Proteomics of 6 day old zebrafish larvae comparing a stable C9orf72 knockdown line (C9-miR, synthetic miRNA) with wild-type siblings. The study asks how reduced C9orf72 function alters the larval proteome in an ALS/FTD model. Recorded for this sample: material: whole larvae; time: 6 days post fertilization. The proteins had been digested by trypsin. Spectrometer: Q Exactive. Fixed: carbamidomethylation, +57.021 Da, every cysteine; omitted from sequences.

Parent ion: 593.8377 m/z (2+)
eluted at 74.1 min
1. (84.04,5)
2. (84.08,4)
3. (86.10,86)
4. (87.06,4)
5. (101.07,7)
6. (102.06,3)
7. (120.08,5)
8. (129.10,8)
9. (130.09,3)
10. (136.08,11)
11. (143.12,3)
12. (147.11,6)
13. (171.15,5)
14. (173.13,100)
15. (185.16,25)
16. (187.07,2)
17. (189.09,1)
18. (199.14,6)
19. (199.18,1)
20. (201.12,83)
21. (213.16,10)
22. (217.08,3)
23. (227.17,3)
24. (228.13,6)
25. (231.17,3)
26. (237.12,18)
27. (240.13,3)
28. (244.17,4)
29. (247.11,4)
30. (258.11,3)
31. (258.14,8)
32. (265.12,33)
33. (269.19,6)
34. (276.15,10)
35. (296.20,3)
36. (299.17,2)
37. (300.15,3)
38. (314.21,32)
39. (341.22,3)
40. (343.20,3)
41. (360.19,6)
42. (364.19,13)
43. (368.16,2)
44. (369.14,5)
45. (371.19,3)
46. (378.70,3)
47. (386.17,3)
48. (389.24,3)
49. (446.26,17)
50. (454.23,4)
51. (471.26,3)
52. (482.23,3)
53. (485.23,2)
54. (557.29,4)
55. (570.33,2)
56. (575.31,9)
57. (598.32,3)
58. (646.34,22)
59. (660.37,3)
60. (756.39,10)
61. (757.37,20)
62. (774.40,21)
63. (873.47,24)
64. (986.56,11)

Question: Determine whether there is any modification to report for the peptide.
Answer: Nope.

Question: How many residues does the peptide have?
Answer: The peptide is 11 residues long.

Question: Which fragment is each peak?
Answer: {"y1 +K": 147.11, "y2 +E": 276.15, "y3 +I": 389.24, "y4 +G": 446.26, "y5 +E": 575.31, "y6 +A": 646.34, "y7 +Q": 774.40, "y8 +V": 873.47, "y9 +L": 986.56, "b2 +SL": 201.12, "b3 +L": 314.21, "y1-H2O": 129.10, "y1-NH3": 130.09, "y2-H2O": 258.14, "y5-H2O": 557.29, "y7-H2O": 756.39, "y7-NH3": 757.37, "y7-H2O²⁺": 378.70, "b3-H2O": 296.20, "a2": 173.13, "internal LV-CO": 185.16, "internal EG": 187.07, "internal LL-CO": 199.18, "internal LV": 213.16, "internal LL": 227.17, "internal VQ": 228.13, "internal AEG": 258.11, "internal VQA": 299.17, "internal EGI": 300.15, "internal LVQ": 341.22, "internal AEGI": 371.19, "internal QAEG": 386.17, "immonium E-H2O": 84.04, "immonium K-NH3": 84.08, "immonium L/I": 86.10, "immonium Q": 101.07, "immonium E": 102.06}

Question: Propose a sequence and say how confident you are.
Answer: SLLVQAEGIEK, 99%

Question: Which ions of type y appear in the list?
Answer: y1, y2, y3, y4, y5, y6, y7, y8 and y9.

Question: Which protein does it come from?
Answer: Alpha-2-macroglobulin (a2m2h, A0A8M1QLT2), residues 890 to 900; the same sequence is also encoded elsewhere (other genes: 3).